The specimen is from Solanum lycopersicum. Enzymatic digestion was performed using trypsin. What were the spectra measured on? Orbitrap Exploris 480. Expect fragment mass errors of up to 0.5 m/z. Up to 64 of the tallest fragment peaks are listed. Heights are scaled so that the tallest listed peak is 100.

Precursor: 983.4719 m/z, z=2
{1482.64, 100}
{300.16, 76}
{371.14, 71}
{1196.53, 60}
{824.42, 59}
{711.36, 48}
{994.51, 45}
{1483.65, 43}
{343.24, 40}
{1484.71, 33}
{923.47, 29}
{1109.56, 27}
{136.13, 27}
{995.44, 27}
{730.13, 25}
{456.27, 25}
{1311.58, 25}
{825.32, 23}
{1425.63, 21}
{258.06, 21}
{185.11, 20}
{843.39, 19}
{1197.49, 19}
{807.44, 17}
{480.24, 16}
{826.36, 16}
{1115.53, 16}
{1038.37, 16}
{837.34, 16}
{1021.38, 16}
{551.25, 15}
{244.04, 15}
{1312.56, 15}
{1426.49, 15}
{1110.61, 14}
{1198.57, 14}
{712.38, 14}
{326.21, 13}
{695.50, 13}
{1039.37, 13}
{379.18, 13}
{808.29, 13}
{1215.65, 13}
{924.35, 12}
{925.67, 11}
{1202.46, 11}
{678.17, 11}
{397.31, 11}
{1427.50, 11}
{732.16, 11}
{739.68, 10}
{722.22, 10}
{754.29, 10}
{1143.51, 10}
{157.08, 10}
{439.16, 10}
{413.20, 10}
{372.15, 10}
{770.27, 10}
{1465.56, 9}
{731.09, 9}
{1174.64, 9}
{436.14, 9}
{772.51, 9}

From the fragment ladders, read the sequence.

Precursor m/z 983.4719 at 2+ works out to 1964.929 Da neutral mass.

Stepping through the y ions from the C-terminus, beginning from water plus a proton (19.018):
y(n) 379.18: +360.16 = an unassigned stretch
y(n) 480.24: +101.06 = T
y(n) 551.25: +71.01 = A
y(n) 711.36: +160.11 = C(+57.02)
y(n) 824.42: +113.06 = L/I
y(n) 923.47: +99.05 = V
y(n) 994.51: +71.04 = A
y(n) 1109.56: +115.05 = D
y(n) 1196.53: +86.97 = S
y(n) 1311.58: +115.05 = D
y(n) 1425.63: +114.05 = N
y(n) 1482.64: +57.01 = G
Step from the final y ion to the whole peptide (MH+): 483.30 = an unassigned stretch

From a start of one proton (1.007), the b ions read from the N-terminal end:
b2 185.11: +184.10 = possibly A + L/I, or P + S (order not shown)
b3 300.16: +115.05 = D
b4 371.14: +70.98 = A
b(n) 770.27: +399.13 = an unassigned stretch

Across the two ladders, b 371.14 to the complement of y 1482.64: 113.16 = L/I

These steps get as far as <gap 184.10>DALGNDSDAVLC[+57.0215]AT<gap 360.16>, leaving the gaps open. Read L as L or I.

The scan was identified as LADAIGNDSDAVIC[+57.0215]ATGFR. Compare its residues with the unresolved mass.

184.10: LA, 184.121 by calculation
360.16: GFR, 360.191 by calculation
Calculated mass 1964.926 Da; observed 1964.929 Da.

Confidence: high, 99%
Ions assigned: {"a2 or y1-H2O": 157.08, "b2": 185.11, "b3": 300.16, "a4": 343.24, "b4": 371.14, "b4 iso1": 372.15, "y3": 379.18, "a5": 456.27, "y4": 480.24, "y5": 551.25, "y6": 711.36, "y6 iso1": 712.38, "b8": 770.27, "y7-NH3": 807.44, "y7": 824.42, "y7 iso1": 825.32, "y8": 923.47, "y8 iso1": 924.35, "y9": 994.51, "y9 iso1": 995.44, "y10": 1109.56, "y10 iso1": 1110.61, "y11": 1196.53, "y11 iso1": 1197.49, "y12": 1311.58, "y12 iso1": 1312.56, "y13": 1425.63, "y13 iso1": 1426.49, "y14": 1482.64, "y14 iso1": 1483.65}